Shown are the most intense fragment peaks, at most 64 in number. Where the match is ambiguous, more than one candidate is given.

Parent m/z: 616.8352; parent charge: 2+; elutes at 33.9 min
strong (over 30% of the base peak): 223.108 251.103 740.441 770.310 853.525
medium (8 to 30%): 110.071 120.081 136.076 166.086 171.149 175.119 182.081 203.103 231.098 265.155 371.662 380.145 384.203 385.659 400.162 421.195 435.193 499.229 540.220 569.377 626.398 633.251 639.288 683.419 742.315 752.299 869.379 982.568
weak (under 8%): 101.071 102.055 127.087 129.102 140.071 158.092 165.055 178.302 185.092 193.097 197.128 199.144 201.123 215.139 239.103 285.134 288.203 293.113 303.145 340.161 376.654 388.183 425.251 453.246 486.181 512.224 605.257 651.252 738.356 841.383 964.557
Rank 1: SYELGGGPAIIR
Confidence: 0.99
Share of listed intensity explained: 46% | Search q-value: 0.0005 | Source protein: Basement membrane-specific heparan sulfate proteoglycan core protein (O3P69_003490, A0AAW0UMJ9) | Residues: 2611-2622 | Organism: Scylla paramamosain | Measured neutral mass: 1231.656 Da | Stretches of unproven order: S1-Y2, P8-I10
Annotation: 223.108 is a2; 740.441 is y8; 853.525 is y9; 251.103 is b2; 982.568 is y10; 136.076 is Y immonium; 175.119 is y1; 683.419 is y7; 380.145 is b3; 626.398 is y6; 569.377 is y5; 288.203 is y2; 102.055 is E immonium; 293.113 is internal-YE; 964.557 is y10-H2O; 158.092 is y1-NH3

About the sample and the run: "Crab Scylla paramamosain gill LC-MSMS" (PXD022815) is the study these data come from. Derived from Scylla paramamosain. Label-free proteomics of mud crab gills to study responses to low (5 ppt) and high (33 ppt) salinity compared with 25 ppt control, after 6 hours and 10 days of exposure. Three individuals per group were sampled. Digestion: trypsin. The instrument was Orbitrap Fusion Lumos, and the fragmentation method was HCD.